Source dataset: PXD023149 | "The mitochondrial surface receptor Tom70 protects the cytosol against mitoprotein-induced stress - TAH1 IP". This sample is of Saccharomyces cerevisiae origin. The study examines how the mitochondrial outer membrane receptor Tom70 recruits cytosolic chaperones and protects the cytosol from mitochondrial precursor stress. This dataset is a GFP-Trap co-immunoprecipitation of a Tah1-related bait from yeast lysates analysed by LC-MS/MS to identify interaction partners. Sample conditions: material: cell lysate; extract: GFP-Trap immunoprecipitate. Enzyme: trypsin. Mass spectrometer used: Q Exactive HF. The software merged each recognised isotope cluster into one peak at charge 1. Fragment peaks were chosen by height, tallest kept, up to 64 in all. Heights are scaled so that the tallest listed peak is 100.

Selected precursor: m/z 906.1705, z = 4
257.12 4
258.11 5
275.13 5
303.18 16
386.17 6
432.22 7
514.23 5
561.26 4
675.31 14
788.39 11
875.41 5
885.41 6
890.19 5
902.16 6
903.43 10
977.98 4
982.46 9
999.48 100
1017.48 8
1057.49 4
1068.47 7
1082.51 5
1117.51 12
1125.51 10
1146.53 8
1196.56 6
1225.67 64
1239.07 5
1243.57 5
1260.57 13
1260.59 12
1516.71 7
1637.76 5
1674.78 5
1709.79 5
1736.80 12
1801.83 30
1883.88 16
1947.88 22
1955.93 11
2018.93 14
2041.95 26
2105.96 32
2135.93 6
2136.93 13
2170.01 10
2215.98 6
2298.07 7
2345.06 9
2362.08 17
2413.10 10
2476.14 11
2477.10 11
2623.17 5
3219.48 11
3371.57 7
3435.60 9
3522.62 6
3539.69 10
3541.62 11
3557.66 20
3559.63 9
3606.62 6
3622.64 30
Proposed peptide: ADAQQNKFNKDQQSAFYEILNM[Oxidation]PNLNEEQR with a sodium ion in place of a proton (+21.982 Da) (unlocalised)
ID confidence: 90%
Protein: Immunoglobulin G-binding protein A (spa, P38507)
Position in protein: 93-122
Fragment assignments:
| m/z | ion |
|---|---|
| 999.48 | y8 |
| 2105.96 | y17 |
| 2041.95 | y17-CH4SO |
| 1947.88 | y15 |
| 2362.08 | b20 |
| 1883.88 | y15-CH4SO |
| 303.18 | y2 |
| 675.31 | y5 |
| 2018.93 | y16 |
| 2136.93 | b18+i |
| 1260.57 | y10 |
| 1260.59 | b11 |
| 1117.51 | y18^2 |
| 788.39 | y6 |
| 2476.14 | b21 |
| 2477.10 | y20 |
| 3219.48 | y26-NH3 |
| 903.43 | b8 |
| 2413.10 | y20-CH4SO |
| 2170.01 | y18-CH4SO |
| 2345.06 | b20-NH3 |
| 3435.60 | y28 |
| 982.46 | y8-NH3 |
| 1017.48 | b9 |
| 1146.53 | y9 |
| 1068.47 | b18^2 |
| 432.22 | y3 |
| 2298.07 | y19-CH4SO |
| 1516.71 | b13 |
| 386.17 | b4 |
| 885.41 | b8-H2O |
| 1196.56 | y10-CH4SO |
| 2215.98 | y18-H2O |
| 2135.93 | b18 |
| 1243.57 | b11-NH3 |
| 258.11 | b3 |
| 1239.07 | y20^2 |
| 514.23 | b5 |
| 2623.17 | b22 |
| 1674.78 | b15 |
| 1709.79 | y28-NH3^2 |
| 1637.76 | y13 |
| 257.12 | internal QQ |
| 561.26 | y4 |